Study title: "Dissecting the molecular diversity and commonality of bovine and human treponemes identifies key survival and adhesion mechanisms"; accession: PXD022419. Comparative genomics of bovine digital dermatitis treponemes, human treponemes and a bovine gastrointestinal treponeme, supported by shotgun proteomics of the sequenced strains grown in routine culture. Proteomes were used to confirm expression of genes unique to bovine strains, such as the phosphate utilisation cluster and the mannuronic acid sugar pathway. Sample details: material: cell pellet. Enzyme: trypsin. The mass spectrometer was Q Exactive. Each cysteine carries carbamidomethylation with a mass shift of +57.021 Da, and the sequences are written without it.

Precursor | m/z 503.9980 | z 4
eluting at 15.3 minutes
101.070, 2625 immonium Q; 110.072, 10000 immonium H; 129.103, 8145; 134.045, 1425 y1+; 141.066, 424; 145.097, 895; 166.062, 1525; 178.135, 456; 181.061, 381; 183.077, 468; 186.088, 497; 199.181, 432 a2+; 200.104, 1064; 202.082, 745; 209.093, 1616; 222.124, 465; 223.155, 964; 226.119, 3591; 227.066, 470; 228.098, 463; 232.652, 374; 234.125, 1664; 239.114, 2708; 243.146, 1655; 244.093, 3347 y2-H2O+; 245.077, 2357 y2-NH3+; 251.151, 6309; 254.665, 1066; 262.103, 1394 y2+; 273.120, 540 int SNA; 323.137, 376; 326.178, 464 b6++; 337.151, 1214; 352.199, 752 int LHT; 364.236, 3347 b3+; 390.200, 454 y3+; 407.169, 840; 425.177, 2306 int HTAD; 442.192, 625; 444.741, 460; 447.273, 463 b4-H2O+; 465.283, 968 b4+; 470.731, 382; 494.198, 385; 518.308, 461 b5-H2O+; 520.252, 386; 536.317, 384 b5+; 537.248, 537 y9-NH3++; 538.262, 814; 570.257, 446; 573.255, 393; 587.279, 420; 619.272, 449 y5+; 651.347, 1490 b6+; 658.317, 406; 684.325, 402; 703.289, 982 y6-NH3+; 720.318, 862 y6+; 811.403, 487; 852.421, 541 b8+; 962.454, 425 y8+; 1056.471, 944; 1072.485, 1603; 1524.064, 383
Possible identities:
  ILHTADSNAQNKTDNKQD [80%]
  IHLTADSNAQNKTDNKQD [15%]
The peaks leave doubt about the order of one residue pair.